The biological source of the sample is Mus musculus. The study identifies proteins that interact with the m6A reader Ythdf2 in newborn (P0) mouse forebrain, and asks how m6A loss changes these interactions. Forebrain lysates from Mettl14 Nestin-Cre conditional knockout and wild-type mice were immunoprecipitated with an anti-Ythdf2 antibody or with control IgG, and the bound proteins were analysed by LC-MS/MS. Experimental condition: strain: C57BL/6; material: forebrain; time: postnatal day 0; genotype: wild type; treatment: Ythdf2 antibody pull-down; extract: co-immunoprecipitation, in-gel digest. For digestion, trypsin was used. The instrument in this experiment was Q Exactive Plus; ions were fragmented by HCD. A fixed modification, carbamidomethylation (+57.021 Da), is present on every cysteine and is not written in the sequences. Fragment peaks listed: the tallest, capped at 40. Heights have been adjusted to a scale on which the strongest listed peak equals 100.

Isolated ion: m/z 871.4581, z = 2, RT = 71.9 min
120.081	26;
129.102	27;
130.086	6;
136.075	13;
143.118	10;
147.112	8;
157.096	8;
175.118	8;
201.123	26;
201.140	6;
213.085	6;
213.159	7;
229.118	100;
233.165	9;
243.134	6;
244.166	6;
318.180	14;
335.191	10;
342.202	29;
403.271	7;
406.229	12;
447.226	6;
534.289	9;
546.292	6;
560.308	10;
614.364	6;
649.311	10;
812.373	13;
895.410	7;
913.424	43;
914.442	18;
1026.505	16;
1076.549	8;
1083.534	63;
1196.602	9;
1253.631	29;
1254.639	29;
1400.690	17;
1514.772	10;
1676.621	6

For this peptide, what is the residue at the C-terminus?
Lysine (K)

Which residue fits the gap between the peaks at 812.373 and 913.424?
Here the gap is 101.051, a match for threonine (T) with its residue mass of 101.048.

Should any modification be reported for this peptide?
None to report.

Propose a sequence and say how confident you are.
VELFGLGITYDQASTK
ID confidence: very strong
Not ruled out: -

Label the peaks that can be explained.
229.12,b2
1083.53,y10
913.42,y8
342.20,b3
1253.63,y12
1254.64,y12 isotope
129.10,y1-18
201.12,a2
120.08,immonium F
1400.69,y13
1026.51,y9
318.18,int LFG
812.37,y7
136.08,immonium Y
406.23,y4
649.31,y6
335.19,y3
1196.60,y11
534.29,y5
147.11,y1
895.41,y8-18
130.09,y1-17
447.23,int ELFG
546.29,b5
243.13,int EL

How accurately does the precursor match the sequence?
A theoretical m/z of 871.4540 puts the error at +4.7 ppm.

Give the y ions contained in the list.
y1, y3, y4, y5, y6, y7, y8, y9, y10, y11, y12 and y13.

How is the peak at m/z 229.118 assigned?
The ion at m/z 229.118 is b2, corresponding to the first 2 residues (VE), charge 1+.